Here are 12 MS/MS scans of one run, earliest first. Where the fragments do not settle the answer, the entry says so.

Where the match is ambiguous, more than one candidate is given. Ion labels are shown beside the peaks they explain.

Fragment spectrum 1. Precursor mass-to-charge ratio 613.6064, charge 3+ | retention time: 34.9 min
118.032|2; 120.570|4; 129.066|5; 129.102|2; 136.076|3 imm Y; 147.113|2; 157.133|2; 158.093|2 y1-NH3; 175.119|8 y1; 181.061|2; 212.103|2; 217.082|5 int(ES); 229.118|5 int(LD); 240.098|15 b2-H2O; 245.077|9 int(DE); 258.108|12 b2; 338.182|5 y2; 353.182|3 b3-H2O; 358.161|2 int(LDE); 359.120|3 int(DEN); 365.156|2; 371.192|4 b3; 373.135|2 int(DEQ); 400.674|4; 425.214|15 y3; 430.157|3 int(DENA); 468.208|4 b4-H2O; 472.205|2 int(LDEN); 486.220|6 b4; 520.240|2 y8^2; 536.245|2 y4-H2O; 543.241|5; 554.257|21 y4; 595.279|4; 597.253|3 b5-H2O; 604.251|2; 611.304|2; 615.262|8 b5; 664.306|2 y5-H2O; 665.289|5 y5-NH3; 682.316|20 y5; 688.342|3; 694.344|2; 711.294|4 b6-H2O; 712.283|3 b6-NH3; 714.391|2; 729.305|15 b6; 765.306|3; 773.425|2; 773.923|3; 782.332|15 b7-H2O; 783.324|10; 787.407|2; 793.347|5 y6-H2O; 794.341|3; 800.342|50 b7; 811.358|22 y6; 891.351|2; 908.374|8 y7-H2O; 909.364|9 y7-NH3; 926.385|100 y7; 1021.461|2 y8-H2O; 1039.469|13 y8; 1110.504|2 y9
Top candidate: [Acetyl]-SQLDENAIDEQESYR
Confidence: fairly confident, 90%
Mods: acetylation on the N-terminus | Bond coverage: 13 of 14 | Protein: Condensin complex subunit dpy-26 (dpy-26, G5EGE9) | Taxon: Caenorhabditis elegans

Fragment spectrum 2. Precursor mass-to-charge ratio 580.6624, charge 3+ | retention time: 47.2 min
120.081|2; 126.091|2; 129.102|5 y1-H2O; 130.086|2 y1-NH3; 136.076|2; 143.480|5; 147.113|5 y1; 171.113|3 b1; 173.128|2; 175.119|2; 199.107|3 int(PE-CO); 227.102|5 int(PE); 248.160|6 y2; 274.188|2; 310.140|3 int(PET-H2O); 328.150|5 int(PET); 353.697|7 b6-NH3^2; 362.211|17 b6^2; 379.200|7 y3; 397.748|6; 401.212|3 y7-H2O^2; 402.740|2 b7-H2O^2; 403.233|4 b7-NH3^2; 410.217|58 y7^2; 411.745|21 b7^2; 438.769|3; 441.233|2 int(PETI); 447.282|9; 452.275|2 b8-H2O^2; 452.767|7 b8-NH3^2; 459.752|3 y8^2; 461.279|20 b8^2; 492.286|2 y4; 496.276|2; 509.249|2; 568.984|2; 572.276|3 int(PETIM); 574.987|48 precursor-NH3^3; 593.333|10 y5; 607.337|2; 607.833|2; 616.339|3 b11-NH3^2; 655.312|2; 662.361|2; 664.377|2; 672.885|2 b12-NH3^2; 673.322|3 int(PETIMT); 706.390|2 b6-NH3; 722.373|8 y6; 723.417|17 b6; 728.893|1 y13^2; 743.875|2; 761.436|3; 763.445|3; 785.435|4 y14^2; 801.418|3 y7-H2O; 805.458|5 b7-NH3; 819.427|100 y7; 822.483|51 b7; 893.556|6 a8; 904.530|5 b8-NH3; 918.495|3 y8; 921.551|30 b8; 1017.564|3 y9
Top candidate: [Acetyl]-KIRPADVVPETIMTK
Confidence: fairly confident, 90%
Mods: acetylation on the N-terminus | Bond coverage: 11 of 14 | Protein: Condensin complex subunit dpy-26 (dpy-26, G5EGE9) | Taxon: Caenorhabditis elegans

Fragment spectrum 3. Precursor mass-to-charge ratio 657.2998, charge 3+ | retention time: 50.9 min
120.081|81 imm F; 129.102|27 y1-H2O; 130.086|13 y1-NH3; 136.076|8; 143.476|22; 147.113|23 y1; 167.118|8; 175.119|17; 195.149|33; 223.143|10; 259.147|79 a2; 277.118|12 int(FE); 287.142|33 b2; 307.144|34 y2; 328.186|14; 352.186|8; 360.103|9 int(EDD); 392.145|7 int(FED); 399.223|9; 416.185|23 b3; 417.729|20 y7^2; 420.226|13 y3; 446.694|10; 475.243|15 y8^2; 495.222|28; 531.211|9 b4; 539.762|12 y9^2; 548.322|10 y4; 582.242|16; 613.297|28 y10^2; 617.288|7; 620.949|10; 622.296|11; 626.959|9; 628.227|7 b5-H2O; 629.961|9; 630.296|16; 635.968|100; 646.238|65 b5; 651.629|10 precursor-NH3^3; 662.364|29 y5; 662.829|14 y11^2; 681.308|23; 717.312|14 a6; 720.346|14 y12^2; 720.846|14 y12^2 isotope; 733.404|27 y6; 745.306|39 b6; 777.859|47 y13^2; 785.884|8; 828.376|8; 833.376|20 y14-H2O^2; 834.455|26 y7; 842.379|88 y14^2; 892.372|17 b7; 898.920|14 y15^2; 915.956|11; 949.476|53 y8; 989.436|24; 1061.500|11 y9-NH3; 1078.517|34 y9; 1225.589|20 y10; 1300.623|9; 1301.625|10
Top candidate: [Acetyl]-MLEDDVFEDTANKIC[Carbamidomethyl]K
Confidence: fairly confident, 85%
Mods: acetylation on the N-terminus and carbamidomethylation on C15 | Bond coverage: 15 of 15 | Protein: Chromosome condensation protein dpy-27 (dpy-27, P48996) | Taxon: Caenorhabditis elegans

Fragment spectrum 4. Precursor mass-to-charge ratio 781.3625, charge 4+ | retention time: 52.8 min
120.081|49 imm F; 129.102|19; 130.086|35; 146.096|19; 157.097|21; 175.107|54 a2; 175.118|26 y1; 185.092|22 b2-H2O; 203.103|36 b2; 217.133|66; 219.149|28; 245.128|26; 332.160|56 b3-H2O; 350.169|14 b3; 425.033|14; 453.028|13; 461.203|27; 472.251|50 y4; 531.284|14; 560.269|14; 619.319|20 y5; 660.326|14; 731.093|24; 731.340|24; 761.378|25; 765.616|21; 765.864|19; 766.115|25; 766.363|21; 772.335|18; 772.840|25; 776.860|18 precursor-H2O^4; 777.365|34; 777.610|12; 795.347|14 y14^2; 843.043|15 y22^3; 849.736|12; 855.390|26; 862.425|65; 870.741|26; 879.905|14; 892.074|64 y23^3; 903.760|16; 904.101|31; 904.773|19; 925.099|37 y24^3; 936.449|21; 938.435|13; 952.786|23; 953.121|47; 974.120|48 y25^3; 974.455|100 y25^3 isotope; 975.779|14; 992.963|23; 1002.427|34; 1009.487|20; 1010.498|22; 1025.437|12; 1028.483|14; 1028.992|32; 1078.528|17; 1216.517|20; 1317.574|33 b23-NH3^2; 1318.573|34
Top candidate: TTFVFLDHLKDTDTSGM[Dioxidation]DSTMKFPAER
Confidence: doubtful, 20%
Also possible: TTFVFLDHLKDTDTSGMDSTM[Dioxidation]KFPAER [doubtful, 15%]
Too few site-determining ions to place the modification firmly.

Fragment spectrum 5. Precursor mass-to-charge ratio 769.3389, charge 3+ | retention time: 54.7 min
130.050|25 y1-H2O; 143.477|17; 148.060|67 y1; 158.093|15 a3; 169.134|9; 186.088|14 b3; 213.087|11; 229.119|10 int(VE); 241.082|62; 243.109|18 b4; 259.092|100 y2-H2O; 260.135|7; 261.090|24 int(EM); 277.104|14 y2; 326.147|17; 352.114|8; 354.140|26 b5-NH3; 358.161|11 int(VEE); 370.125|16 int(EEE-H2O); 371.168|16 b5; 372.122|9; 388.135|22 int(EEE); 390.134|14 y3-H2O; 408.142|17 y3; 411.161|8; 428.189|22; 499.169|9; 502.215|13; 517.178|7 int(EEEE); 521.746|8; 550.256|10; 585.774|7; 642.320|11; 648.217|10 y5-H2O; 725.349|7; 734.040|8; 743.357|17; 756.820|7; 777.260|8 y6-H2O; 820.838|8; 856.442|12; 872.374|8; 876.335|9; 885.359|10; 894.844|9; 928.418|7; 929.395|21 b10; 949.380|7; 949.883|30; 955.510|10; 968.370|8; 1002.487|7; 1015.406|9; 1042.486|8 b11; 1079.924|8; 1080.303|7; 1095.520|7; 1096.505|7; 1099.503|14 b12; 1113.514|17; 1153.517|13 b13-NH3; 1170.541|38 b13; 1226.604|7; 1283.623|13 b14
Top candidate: GAGGQPTTSD[Carbamidomethyl]LGAIVEEEEMEE
Confidence: doubtful, 30%
Also possible: [Carbamidomethyl]-GAGGQPTTSDLGAIVEEEEMEE [doubtful, 25%]
Too few site-determining ions to place the modification firmly.

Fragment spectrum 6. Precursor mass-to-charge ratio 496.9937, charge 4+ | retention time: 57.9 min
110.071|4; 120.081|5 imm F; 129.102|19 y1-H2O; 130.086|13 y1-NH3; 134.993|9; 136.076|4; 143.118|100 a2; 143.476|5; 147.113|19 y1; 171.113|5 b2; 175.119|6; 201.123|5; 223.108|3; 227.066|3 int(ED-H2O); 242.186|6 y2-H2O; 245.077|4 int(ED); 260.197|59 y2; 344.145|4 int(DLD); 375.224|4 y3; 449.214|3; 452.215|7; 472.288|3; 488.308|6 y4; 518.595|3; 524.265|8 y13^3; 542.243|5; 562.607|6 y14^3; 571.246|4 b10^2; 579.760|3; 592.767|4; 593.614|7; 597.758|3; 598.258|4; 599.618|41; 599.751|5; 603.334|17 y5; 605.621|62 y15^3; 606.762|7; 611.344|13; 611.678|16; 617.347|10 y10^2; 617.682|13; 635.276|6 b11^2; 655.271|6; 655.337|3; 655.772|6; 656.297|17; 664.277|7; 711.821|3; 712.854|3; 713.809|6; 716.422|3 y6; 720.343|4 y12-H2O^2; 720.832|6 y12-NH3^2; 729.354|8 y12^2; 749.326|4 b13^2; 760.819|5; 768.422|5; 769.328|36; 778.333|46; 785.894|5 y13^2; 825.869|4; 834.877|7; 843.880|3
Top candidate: GIEDLGEKFNQLDLDLK + a calcium ion in place of two protons (+37.947 Da) (site open)
Confidence: fairly confident, 90%
Protein: Mitotic chromosome and X-chromosome-associated protein mix-1 (mix-1, Q09591) | Taxon: Caenorhabditis elegans

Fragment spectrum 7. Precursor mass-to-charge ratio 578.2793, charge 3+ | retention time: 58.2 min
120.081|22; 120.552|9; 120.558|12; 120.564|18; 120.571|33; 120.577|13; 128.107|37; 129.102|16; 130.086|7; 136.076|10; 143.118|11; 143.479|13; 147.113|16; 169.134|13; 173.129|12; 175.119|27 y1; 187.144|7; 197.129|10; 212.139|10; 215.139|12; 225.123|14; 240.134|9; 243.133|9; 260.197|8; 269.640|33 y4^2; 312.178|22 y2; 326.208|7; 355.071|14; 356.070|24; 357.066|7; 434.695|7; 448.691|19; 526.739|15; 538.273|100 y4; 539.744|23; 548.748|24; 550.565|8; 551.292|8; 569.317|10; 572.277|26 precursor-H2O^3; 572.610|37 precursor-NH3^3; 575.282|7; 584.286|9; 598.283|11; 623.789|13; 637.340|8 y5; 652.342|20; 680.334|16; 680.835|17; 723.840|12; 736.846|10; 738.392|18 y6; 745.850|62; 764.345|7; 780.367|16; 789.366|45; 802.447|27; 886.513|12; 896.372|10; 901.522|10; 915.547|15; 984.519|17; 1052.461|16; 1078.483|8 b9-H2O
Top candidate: LS[Phospho]MIIEEVTVPEHR
Confidence: tentative, 40%

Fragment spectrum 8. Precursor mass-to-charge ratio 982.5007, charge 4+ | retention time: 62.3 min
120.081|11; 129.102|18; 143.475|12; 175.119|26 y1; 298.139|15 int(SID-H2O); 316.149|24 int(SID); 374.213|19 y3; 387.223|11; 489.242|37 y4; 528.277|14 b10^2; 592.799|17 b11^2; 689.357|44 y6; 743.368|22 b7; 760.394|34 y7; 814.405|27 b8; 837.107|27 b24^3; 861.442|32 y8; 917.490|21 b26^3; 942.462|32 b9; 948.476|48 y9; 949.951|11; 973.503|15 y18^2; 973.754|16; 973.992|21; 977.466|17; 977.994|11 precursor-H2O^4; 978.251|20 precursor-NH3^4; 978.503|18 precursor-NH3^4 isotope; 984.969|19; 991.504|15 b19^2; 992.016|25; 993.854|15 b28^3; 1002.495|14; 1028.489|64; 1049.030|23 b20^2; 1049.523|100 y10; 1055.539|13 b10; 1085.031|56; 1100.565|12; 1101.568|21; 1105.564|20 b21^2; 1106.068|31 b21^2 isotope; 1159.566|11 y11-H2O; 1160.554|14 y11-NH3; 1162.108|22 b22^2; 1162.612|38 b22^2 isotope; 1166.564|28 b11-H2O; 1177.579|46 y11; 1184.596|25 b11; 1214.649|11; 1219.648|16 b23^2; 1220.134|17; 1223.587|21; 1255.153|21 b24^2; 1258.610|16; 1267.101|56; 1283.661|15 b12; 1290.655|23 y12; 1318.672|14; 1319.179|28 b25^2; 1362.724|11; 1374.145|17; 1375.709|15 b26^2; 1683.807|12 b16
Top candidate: RSEADALAQLEVGEDVKGIDIIN[Deamidated]AQLQTSTASIDAQR
Confidence: leaning, 80%
Also possible: RSEADALAQLEVGEDVKGIDIINAQ[Deamidated]LQTSTASIDAQR [doubtful, 10%]
Too few site-determining ions to place the modification firmly.
Protein: Chromosome condensation protein dpy-27 (dpy-27, P48996) | Taxon: Caenorhabditis elegans

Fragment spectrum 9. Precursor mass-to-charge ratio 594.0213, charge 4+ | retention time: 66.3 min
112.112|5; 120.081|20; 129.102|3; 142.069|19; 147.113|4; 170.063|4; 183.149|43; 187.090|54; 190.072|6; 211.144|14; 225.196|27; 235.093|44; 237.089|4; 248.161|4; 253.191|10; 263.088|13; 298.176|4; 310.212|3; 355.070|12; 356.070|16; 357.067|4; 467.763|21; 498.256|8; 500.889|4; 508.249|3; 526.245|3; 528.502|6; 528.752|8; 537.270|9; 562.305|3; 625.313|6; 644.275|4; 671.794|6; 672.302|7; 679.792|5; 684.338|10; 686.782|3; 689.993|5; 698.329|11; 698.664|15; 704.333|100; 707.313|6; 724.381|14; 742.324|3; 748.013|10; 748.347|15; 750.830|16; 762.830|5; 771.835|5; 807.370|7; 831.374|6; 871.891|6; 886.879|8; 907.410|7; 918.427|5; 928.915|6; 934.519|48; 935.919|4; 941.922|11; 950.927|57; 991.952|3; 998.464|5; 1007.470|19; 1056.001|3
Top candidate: no peptide assigned

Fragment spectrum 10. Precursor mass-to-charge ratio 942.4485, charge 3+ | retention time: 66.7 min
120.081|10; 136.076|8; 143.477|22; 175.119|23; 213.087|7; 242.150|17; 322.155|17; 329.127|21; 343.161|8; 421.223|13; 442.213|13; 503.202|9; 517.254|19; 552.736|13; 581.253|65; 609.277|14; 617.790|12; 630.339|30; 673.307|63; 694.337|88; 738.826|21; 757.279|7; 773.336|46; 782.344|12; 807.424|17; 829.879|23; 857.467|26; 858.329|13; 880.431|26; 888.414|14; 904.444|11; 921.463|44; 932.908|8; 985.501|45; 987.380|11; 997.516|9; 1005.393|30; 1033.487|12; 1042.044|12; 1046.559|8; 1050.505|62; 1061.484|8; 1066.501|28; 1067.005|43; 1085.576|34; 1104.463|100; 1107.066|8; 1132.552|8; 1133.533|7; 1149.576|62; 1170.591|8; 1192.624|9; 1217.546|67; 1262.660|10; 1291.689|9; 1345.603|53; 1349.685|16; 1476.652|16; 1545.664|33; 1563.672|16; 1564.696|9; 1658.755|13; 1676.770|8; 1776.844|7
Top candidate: not identified

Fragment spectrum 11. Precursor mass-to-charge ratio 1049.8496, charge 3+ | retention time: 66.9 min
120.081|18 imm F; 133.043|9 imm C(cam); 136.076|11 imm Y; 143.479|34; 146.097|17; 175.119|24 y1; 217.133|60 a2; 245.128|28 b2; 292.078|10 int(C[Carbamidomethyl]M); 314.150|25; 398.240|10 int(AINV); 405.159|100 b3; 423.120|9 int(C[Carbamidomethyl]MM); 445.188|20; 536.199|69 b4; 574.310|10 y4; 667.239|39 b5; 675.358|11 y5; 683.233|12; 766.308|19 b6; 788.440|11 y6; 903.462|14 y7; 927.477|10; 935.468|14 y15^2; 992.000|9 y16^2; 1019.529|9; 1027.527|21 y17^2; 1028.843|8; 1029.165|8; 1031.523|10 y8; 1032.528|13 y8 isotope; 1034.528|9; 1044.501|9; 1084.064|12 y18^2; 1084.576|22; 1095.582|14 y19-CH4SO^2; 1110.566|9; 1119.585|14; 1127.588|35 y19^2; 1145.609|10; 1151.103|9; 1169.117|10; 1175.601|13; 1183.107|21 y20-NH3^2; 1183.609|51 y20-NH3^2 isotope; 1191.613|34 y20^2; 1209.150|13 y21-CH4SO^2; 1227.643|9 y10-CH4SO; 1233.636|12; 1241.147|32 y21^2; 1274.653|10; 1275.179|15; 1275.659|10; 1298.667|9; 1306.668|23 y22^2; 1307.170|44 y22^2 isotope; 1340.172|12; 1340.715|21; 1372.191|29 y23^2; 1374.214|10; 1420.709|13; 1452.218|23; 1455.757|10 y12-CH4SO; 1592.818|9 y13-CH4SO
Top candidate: [Delta:H(2)C(2)]-AFC[Carbamidomethyl]MMVQSLAINVHDLM[Oxidation]LQDITHVYR
Confidence: leaning, 80%
Also possible: [Delta:H(2)C(2)]-AFC[Carbamidomethyl]MMVQSLAINVH[Oxidation]DLMLQDITHVYR [doubtful, 10%]
Too few site-determining ions to place the modification firmly.
Protein: Condensin complex subunit 1 (dpy-28, Q9U2M1) | Taxon: Caenorhabditis elegans

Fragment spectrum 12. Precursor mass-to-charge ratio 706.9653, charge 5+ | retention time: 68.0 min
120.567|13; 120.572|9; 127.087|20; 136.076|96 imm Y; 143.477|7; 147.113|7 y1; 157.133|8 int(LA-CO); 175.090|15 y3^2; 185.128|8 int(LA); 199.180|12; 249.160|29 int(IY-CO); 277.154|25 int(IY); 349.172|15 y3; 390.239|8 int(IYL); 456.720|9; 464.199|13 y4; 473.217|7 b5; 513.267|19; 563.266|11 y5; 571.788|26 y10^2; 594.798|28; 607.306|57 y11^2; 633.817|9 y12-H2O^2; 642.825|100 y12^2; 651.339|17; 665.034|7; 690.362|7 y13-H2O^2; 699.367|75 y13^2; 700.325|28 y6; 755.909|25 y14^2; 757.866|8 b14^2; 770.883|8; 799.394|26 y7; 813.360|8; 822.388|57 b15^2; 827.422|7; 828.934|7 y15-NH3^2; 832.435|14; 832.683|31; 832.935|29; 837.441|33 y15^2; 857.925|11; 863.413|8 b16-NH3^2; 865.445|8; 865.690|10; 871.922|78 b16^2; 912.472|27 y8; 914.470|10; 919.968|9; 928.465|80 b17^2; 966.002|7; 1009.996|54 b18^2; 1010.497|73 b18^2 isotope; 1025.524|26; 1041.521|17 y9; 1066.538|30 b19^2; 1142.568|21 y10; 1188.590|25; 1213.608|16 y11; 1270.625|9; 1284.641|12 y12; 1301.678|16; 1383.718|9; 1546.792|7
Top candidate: AMNGVTEKDRPSVEEVIYLLAATELVHVDSDK picked at isotope +2
Confidence: confident, 99%
Mods: none | Bond coverage: 18 of 31 | Protein: Condensin complex subunit 1 (dpy-28, Q9U2M1) | Taxon: Caenorhabditis elegans

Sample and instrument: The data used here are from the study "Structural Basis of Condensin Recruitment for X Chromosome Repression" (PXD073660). The sample derives from Caenorhabditis elegans. The study asks how the C. elegans dosage compensation condensin IDC is recruited to the X chromosomes and identifies SDC-3 as an adaptor binding the DPY-27 elbow. Purified recombinant condensin IDC subcomplexes and SDC-3 fragments were cross-linked with BS3 and analysed by cross-linking mass spectrometry to support cryo-EM structural modelling. Recombinant proteins cross-linked with 0.5 mM BS3, cross-linked bands excised from SDS-PAGE, in-gel trypsin digest; Vanquish Neo with 50 cm µPAC Neo column, 60 min gradient; Orbitrap Ascend DDA, stepped HCD. Sample conditions: treatment: BS3 cross-linking; dose: 0.5 mM BS3; extract: in-gel trypsin digest of cross-linked bands. Enzyme used for proteolysis: trypsin. The instrument was Orbitrap Ascend.